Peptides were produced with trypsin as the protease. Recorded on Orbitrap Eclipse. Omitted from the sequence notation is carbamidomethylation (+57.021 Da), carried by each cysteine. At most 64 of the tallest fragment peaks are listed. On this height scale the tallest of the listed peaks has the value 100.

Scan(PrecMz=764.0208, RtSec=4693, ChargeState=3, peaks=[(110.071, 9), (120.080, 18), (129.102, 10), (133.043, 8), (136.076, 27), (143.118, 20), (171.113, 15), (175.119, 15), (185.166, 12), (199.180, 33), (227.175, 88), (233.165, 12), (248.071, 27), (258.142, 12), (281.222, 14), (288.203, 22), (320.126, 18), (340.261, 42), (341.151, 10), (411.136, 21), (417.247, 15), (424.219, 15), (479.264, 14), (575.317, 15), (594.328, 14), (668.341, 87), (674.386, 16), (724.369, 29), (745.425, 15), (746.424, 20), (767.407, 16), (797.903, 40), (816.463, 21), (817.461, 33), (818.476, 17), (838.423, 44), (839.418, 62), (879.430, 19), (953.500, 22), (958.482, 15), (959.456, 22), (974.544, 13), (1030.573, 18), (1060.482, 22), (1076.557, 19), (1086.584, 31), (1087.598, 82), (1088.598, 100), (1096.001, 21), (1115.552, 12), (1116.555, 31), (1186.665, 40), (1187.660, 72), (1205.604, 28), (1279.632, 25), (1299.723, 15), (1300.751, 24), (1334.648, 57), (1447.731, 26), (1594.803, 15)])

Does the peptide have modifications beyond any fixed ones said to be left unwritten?
No modification to report.

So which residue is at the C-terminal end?
Arginine (R)

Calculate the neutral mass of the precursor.
Mass (neutral) 2289.041 Da, computed as (m/z − 1.00728) × 3.

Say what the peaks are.
  175.12 y1 +R
  288.20 y2 +L
  417.25 y3 +E
  674.39 y5 +KE
  1076.56 y9
  1205.60 y10 +E
  1334.65 y11 +E
  1447.73 y12 +L
  724.37 y12++
  1594.80 y13 +F
  797.90 y13++
  879.43 y14++ +Y
  959.46 y15++ +C
  1060.48 y17++ +SD
  1096.00 y18++ +A
  171.11 b2 +VA
  258.14 b3 +S
  143.12 a2
  120.08 imm. F
  133.04 imm. C(cam)
  136.08 imm. Y

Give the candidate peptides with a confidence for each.
VASDCYFLEESESVKEELR (confidence 99%)

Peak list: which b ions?
b2 and b3.

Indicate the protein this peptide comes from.
Trichohyalin (TGME49_225200, S8EXC3), residues 662 to 680.